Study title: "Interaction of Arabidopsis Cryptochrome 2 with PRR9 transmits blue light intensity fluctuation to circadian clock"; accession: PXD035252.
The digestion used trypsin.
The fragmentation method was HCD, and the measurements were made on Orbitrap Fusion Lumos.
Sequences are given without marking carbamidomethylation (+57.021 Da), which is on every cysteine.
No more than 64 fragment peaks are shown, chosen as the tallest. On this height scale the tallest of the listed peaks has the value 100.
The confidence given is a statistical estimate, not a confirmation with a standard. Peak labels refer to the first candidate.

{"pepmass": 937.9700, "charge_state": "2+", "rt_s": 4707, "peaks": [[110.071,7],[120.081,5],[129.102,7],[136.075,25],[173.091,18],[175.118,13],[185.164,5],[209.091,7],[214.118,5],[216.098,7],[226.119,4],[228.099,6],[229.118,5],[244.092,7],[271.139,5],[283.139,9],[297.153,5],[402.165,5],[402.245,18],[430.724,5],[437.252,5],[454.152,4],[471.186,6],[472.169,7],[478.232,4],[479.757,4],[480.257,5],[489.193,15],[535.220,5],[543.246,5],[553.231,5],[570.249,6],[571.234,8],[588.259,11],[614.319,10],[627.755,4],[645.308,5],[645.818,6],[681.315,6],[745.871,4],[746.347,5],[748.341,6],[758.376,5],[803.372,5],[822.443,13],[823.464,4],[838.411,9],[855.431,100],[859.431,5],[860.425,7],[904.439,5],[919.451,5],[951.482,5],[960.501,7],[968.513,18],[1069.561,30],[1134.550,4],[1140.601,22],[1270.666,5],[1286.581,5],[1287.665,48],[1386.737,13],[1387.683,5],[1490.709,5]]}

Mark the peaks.
m/z 175.118: y1
m/z 402.245: y3
m/z 614.319: y5
m/z 758.376: y7
m/z 855.431: y8
m/z 968.513: y9
m/z 1069.561: y10
m/z 1140.601: y11
m/z 1287.665: y12
m/z 1386.737: y13
m/z 489.193: b5
m/z 588.259: b6
m/z 951.482: y9-NH3
m/z 228.099: b3-H2O
m/z 471.186: b5-H2O
m/z 472.169: b5-NH3
m/z 570.249: b6-H2O
m/z 571.234: b6-NH3
m/z 173.091: internal AT
m/z 216.098: internal TN
m/z 229.118: internal EV
m/z 244.092: internal NE
m/z 120.081: immonium F

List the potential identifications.
* SGTNEVFATLPGSPDNIR	firm, 99%

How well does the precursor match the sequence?
The m/z should be 937.9658 in theory, so the error is +4.5 ppm.

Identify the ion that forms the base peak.
That's y8 at m/z 855.431, in other words the last 8 residues (PGSPDNIR), charge 1+.

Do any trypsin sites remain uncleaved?
No.

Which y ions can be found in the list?
y1, y3, y5, y7, y8, y9, y10, y11, y12 and y13.